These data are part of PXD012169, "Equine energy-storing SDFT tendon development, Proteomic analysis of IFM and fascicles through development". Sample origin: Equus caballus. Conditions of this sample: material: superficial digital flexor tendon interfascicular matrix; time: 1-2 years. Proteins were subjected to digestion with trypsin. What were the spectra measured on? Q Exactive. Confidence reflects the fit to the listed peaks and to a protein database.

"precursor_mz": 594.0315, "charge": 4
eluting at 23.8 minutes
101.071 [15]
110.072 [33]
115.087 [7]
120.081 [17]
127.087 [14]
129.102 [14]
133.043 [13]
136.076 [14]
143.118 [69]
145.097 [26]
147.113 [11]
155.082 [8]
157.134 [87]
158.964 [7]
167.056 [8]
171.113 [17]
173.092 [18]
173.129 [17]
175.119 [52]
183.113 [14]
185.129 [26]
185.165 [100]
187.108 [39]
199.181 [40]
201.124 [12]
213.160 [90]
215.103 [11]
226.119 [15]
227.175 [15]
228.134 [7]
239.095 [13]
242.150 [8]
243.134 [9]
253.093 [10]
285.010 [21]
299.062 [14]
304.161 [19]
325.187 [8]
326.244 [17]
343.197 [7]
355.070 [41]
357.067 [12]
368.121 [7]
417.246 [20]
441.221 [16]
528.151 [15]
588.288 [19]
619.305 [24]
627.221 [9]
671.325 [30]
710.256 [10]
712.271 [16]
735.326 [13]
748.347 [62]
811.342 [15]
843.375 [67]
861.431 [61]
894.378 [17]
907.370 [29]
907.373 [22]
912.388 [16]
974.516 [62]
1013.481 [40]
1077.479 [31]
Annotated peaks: y(1) (175.119), y(2) (304.161), y(3) (441.221), y(4) (588.288), y(5) (735.326), y(7) (907.373), y(9) (1077.479), b(2) (185.129), b(6) (712.271), b(7) (811.342), b(8) (912.388), y(5)-CH4SO (671.325), y(7)-CH4SO (843.375), y(9)-CH4SO (1013.481), b(8)-H2O (894.378), a(2) (157.134), internal-GIG (228.134), internal-AIG (242.150), internal-TAIG (343.197), internal-N(+0.98)HD (368.121), internal-C(+57.02)N(+0.98)HD (528.151), H immonium (110.072), F immonium (120.081), C(cam) immonium (133.043)
Ranked matches:
1) ALC(+57.02)N(+0.98)HDVTVTAIGIGDM(+15.99)FHER (95%)
Mods: carbamidomethylation on C3, deamidation on N4 and oxidation on M17 | Molecular formula: C100H157N29O34S2 | Monoisotopic mass: 2372.0889 Da | Precursor error: +3.4 ppm | Bonds covered: 11 of 20 | Observed mass: 2372.097 Da